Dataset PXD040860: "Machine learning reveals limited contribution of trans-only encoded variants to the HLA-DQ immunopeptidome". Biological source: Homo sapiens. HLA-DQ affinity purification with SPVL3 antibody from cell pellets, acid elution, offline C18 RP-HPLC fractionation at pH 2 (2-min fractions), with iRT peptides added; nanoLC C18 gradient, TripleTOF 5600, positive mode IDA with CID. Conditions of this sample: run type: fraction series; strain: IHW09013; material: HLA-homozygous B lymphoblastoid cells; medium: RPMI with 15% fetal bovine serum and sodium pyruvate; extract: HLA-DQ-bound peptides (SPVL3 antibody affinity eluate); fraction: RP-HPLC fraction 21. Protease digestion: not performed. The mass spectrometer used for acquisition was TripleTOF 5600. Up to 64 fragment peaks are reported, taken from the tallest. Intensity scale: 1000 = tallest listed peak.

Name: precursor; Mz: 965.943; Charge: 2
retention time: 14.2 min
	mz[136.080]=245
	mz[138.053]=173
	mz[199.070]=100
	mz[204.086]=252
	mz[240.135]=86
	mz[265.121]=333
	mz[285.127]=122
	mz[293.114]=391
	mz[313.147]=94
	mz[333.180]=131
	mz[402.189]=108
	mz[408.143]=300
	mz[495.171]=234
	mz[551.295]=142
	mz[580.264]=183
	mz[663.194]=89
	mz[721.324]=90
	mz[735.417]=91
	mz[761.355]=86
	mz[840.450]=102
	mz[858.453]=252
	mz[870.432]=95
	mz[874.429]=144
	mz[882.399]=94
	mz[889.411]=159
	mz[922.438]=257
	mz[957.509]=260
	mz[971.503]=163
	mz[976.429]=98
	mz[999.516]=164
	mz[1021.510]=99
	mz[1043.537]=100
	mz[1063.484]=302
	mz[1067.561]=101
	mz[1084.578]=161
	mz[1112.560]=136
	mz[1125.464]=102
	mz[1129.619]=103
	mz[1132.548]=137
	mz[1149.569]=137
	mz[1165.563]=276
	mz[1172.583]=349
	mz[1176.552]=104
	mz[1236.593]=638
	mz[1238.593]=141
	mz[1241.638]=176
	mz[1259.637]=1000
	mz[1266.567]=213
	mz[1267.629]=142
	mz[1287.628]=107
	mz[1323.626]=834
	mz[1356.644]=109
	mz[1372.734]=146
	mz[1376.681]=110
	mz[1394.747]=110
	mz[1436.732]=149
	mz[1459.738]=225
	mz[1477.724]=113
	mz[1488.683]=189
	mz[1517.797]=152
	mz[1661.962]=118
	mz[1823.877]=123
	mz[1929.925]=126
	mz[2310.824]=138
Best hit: YEDSLSSQVRTQM[Oxidation]ELE
Reliability: high
Mods: oxidation on M13; Elemental formula: C79H127N21O33S; Monoisotopic mass: 1929.8626 Da; Intensity explained: 50%; Backbone bonds with an ion: 9 of 15; Protein: Integral membrane protein 2C (ITM2C, Q9NQX7); Residues: 100-115; Protein's organism: Homo sapiens; Observed mass: 1929.871 Da
Fragment matches:
ion	m/z
y11-CH4SO	1259.637
y11	1323.626
y10	1236.593
b2	293.114
y10-CH4SO	1172.583
a2	265.121
b3	408.143
b10	1165.563
y8-CH4SO	957.509
y7	922.438
a1	136.080
b4	495.171
y13-CH4SO	1459.738
y12	1436.732
y12-CH4SO	1372.734
y9	1149.569
y9-NH3	1132.548
b12-H2O	1376.681
y8	1021.510